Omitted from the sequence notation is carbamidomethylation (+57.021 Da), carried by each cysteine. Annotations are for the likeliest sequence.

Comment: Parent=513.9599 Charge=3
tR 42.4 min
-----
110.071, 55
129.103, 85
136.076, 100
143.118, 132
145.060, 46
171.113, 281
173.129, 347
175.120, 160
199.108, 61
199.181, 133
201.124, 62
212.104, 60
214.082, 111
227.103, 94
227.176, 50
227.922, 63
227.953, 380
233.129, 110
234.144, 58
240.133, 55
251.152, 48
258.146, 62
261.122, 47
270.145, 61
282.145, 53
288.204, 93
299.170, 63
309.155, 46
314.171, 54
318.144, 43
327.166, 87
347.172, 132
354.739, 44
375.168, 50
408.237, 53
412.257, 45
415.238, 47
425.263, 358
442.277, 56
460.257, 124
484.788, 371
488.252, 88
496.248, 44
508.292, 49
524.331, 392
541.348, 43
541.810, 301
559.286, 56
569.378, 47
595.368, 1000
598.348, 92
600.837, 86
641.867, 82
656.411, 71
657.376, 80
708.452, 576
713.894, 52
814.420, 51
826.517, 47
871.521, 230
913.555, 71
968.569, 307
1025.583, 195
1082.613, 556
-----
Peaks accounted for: y1 +R 175.120 | y2 +L 288.204 | y3 +H 425.263 | y4 +V 524.331 | y5 +A 595.368 | y6 +L 708.452 | y7 +Y 871.521 | y8 +P 968.569 | y8^2+ 484.788 | y9 +G 1025.583 | y10 +G 1082.613 | y10^2+ 541.810 | y11^2+ +L 598.348 | y12^2+ +S 641.867 | y14^2+ +GS 713.894 | b2 +LG 171.113 | b3 +S 258.146 | y3-17 408.237 | b3-18 240.133 | b4-18 327.166 | a2 143.118 | internal GS 145.060 | internal SL-28 173.129 | internal SL 201.124 | internal GGP 212.104 | internal PY-28 233.129 | internal HL 251.152 | internal PY 261.122 | internal GPY 318.144 | internal GGPY 375.168 | Imm-H 110.071 | Imm-Y 136.076
Possible peptides:
1. LGSSLGGPYLAVHLR	99%
PTMs: none
Elemental formula: C70H114N20O19
Theoretical neutral mass: 1538.8569 Da
Error: +0.6 ppm
Backbone bonds with an ion: 14 of 14
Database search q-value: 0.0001
Order not fixed by the main ion series: none

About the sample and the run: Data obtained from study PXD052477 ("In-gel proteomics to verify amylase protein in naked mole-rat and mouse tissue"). The study covers Mus musculus and Heterocephalus glaber. Recorded for this sample: extract: in-gel tryptic digest. Protein digestion was performed with trypsin. MS instrument: Orbitrap Exploris 480 | fragmentation: HCD.